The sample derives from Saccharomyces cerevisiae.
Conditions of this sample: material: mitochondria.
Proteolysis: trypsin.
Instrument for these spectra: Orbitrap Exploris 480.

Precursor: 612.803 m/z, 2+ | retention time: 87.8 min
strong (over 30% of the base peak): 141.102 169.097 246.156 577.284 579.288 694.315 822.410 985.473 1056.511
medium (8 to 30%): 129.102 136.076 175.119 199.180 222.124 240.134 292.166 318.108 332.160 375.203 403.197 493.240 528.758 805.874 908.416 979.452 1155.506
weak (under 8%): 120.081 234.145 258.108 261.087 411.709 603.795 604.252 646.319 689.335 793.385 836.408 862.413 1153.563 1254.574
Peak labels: 175.119: y1, 246.156: y2, 579.288: y5, 694.315: y6, 822.410: y7, 411.709: y7²⁺, 985.473: y8, 493.240: y8²⁺, 1056.511: y9, 528.758: y9²⁺, 1153.563: y10, 577.284: y10²⁺, 169.097: b2, 240.134: b3, 403.197: b4, 646.319: b6, 793.385: b7, 979.452: b9, 222.124: b3-H2O, 141.102: a2, 375.203: a4, 603.795: parent-H2O²⁺, 258.108: internal ADA, 292.166: internal YK, 332.160: internal PAY, 120.081: imm. F, 136.076: imm. Y
ID: APAYKDFADAR
Conf.: 99%
Modifications: none | Share of listed intensity explained: 85% | Cleavages seen: 9 of 10 | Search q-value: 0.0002 | Source protein: ATP synthase subunit 4, mitochondrial (ATP4, P05626) | Species: Saccharomyces cerevisiae | Cleavage: one end was not made by the enzyme | Order not fixed by the main ion series: A8-D9